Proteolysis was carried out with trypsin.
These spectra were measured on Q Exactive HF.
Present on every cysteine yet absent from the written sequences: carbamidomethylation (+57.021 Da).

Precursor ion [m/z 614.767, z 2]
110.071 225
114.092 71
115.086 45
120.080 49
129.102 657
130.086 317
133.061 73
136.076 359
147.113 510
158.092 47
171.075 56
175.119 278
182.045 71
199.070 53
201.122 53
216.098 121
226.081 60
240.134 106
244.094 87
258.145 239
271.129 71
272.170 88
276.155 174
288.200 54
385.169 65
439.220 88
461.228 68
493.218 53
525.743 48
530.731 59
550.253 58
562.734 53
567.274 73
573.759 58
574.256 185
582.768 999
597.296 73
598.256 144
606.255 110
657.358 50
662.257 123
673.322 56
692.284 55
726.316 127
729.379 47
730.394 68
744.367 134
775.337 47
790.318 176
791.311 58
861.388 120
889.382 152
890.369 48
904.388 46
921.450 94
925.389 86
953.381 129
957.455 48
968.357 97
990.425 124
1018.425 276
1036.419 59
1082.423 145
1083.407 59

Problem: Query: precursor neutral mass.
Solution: Evaluating 2 × (m/z − 1.00728) gives 1227.519 Da.

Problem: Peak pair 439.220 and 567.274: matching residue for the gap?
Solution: The gap amounts to 128.054; the matching residue is glutamine (Q) at residue mass 128.059.

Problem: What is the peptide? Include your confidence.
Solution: NEM(ox)RDQYEK, 99%

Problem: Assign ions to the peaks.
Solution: 147.113 [y1 +K] | 276.155 [y2 +E] | 439.220 [y3 +Y] | 567.274 [y4 +Q] | 244.094 [b2 +NE] | 662.257 [b5 +M(ox)RD] | 790.318 [b6 +Q] | 953.381 [b7 +Y] | 1082.423 [b8 +E] | 129.102 [y1-H2O] | 130.086 [y1-NH3] | 258.145 [y2-H2O] | 550.253 [y4-NH3] | 921.450 [y7-CH4SO] | 226.081 [b2-H2O] | 598.256 [b5-CH4SO] | 726.316 [b6-CH4SO] | 889.382 [b7-CH4SO] | 1018.425 [b8-CH4SO] | 216.098 [a2] | 925.389 [a7] | 582.768 [precursor-CH4SO 2+] | 606.255 [precursor-NH3 2+] | 136.076 [Imm-Y]

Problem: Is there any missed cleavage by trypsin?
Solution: n = 1; after R4.

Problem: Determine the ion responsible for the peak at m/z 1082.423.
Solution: That peak, m/z 1082.423, is b8: the first 8 residues (NEMRDQYE), charge 1+.

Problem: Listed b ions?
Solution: b2, b5, b6, b7 and b8.

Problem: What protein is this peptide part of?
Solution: Keratin, type I cytoskeletal 14 (KRT14, P02533), residues 285 to 293 (not unique: other genes encoding it, 1).